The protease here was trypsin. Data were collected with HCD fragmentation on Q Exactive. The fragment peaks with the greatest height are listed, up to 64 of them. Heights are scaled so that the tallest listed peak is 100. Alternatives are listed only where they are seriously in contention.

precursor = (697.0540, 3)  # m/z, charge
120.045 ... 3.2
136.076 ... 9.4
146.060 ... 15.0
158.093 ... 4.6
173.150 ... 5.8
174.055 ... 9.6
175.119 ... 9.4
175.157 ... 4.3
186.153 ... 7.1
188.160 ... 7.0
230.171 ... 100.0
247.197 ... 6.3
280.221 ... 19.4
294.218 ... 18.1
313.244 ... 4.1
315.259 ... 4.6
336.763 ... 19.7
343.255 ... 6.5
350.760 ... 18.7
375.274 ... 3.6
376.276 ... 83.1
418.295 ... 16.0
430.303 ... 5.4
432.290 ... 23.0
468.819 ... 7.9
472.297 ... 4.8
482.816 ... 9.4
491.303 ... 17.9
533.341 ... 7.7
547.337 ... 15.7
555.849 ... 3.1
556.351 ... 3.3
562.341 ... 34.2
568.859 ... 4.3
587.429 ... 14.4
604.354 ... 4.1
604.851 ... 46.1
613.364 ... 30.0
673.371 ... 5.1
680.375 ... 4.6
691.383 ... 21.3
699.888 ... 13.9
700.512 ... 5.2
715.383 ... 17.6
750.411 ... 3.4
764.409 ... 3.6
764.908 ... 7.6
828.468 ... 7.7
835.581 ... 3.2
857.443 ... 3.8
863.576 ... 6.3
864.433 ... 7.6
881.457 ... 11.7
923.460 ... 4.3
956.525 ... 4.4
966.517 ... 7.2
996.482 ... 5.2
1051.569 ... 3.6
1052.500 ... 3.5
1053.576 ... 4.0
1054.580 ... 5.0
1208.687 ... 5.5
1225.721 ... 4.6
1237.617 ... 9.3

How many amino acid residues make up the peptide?
11 residues long.

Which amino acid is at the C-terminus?
Lysine (K)

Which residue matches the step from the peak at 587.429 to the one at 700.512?
Spacing 113.083 -> leucine or isoleucine (L/I), residue mass 113.084.

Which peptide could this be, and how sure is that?
#1 [TMT6plex]-K[TMT6plex]LYTEDW[Trp->Kynurenin]EADK[TMT6plex] (confidence 0.90)

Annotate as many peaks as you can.
376.276: y1
491.303: y2
562.341: y3
691.383: y4
881.457: y5
996.482: y6
587.429: b1
294.218: b1^2
700.512: b2
350.760: b2^2
863.576: b3
432.290: b3^2
482.816: b4^2
547.337: b5^2
1208.687: b6
604.851: b6^2
699.888: b7^2
764.409: b8^2
857.443: b10^2
673.371: y4-H2O
864.433: y5-NH3
835.581: a3
136.076: Y immonium
230.171: cleaved tag